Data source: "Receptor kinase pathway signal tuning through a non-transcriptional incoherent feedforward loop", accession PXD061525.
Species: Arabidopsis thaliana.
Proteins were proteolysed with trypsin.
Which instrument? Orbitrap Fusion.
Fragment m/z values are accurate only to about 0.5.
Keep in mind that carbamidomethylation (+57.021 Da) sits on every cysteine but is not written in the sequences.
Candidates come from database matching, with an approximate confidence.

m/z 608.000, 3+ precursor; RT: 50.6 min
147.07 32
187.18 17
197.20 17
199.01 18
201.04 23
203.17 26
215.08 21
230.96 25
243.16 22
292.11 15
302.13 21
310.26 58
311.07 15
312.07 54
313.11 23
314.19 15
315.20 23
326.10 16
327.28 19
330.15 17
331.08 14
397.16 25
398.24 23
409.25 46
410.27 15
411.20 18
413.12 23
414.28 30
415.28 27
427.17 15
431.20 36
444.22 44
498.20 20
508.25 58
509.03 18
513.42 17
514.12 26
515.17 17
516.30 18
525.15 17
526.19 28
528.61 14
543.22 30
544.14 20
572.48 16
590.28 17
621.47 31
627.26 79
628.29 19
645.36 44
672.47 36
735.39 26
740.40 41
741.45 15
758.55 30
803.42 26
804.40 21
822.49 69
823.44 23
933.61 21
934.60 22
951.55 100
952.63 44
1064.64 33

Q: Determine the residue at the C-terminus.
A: Lysine (K)

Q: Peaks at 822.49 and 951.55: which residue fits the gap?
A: Subtraction gives 129.06, which matches the residue mass of glutamate (E) (129.04).

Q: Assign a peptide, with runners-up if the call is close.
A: TEAEITLLESNIVVYK - 99%

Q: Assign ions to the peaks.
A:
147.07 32 y(1)
187.18 17 ?
197.20 17 ?
199.01 18 ?
201.04 23 ?
203.17 26 a(2)
215.08 21 ?
230.96 25 ?
243.16 22 ?
292.11 15 ?
302.13 21 b(3)
310.26 58 y(2)
311.07 15 ?
312.07 54 ?
313.11 23 ?
314.19 15 ?
315.20 23 ?
326.10 16 ?
327.28 19 ?
330.15 17 ?
331.08 14 ?
397.16 25 ?
398.24 23 ?
409.25 46 y(3)
410.27 15 y(3) 13C
411.20 18 ?
413.12 23 ?
414.28 30 ?
415.28 27 ?
427.17 15 ?
431.20 36 b(4)
444.22 44 ?
498.20 20 ?
508.25 58 y(4)
509.03 18 ?
513.42 17 ?
514.12 26 ?
515.17 17 ?
516.30 18 a(5)
525.15 17 ?
526.19 28 ?
528.61 14 ?
543.22 30 ?
544.14 20 ?
572.48 16 ?
590.28 17 ?
621.47 31 y(5)
627.26 79 ?
628.29 19 ?
645.36 44 b(6)
672.47 36 ?
735.39 26 y(6)
740.40 41 b(7)-H2O
741.45 15 b(7)-H2O 13C
758.55 30 b(7)
803.42 26 ?
804.40 21 ?
822.49 69 y(7)
823.44 23 y(7) 13C
933.61 21 ?
934.60 22 ?
951.55 100 y(8)
952.63 44 y(8) 13C
1064.64 33 y(9)

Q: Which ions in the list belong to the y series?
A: y1, y2, y3, y4, y5, y6, y7, y8 and y9.

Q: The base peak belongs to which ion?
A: m/z 951.55: y(8), the last 8 residues (ESNIVVYK), charge 1+.

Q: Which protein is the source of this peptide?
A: Coatomer subunit zeta-3 (At4g08520, Q8H1F4), residues 57 to 72; number of other genes with the same peptide: 1.

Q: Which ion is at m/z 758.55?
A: That's b(7) at m/z 758.55, in other words the first 7 residues (TEAEITL), charge 1+.